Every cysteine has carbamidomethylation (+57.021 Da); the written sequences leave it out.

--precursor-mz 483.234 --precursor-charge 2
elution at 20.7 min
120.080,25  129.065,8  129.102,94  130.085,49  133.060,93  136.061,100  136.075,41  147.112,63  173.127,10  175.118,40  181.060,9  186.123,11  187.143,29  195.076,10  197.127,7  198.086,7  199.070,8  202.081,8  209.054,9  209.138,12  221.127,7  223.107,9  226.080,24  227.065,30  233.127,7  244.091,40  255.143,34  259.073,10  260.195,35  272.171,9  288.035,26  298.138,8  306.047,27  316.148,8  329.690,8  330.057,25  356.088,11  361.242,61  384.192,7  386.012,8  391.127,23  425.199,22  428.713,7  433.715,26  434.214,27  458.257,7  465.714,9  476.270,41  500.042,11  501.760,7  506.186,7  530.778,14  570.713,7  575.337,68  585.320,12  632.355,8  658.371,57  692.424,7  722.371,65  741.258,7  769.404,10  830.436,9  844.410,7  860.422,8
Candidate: DQM[Oxidation]VDTLK
ID confidence: 99%
Runners-up: none
Modifications: oxidation on M3
Backbone bonds with an ion: 6 of 7
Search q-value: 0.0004
Precursor neutral mass: 964.453 Da
Order not shown by the fragments: D1-Q2
Peak identities:
120.080,25 [?]  129.065,8 [?]  129.102,94 [y1-18]  130.085,49 [y1-17]  133.060,93 [?]  136.061,100 [?]  136.075,41 [?]  147.112,63 [y1]  173.127,10 [?]  175.118,40 [?]  181.060,9 [?]  186.123,11 [?]  187.143,29 [?]  195.076,10 [?]  197.127,7 [?]  198.086,7 [?]  199.070,8 [?]  202.081,8 [?]  209.054,9 [?]  209.138,12 [?]  221.127,7 [?]  223.107,9 [?]  226.080,24 [b2-18]  227.065,30 [b2-17]  233.127,7 [?]  244.091,40 [b2]  255.143,34 [?]  259.073,10 [?]  260.195,35 [y2]  272.171,9 [?]  288.035,26 [?]  298.138,8 [VDT-18 internal]  306.047,27 [?]  316.148,8 [VDT internal]  329.690,8 [?]  330.057,25 [?]  356.088,11 [?]  361.242,61 [y3]  384.192,7 [?]  386.012,8 [?]  391.127,23 [b3]  425.199,22 [?]  428.713,7 [?]  433.715,26 [?]  434.214,27 [?]  458.257,7 [y4-18]  465.714,9 [?]  476.270,41 [y4]  500.042,11 [?]  501.760,7 [?]  506.186,7 [?]  530.778,14 [?]  570.713,7 [?]  575.337,68 [y5]  585.320,12 [?]  632.355,8 [?]  658.371,57 [y6-64]  692.424,7 [?]  722.371,65 [y6]  741.258,7 [?]  769.404,10 [?]  830.436,9 [?]  844.410,7 [?]  860.422,8 [?]

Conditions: The sample material stems from Saccharomyces cerevisiae. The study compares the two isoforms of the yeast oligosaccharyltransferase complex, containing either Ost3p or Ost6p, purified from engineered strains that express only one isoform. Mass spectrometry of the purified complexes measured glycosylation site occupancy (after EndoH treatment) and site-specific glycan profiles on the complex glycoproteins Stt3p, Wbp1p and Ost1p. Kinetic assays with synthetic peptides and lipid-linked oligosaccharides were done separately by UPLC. Experimental condition: strain: BY4742 derivative; material: purified oligosaccharyltransferase complex; genotype: OST3 complex only (ost6 deletion, OST3 overexpression, OST4-1D4 tag); extract: tryptic peptides, EndoH deglycosylated. The protein sample was treated with trypsin for digestion. Fragment spectra were generated by HCD and measured on Q Exactive.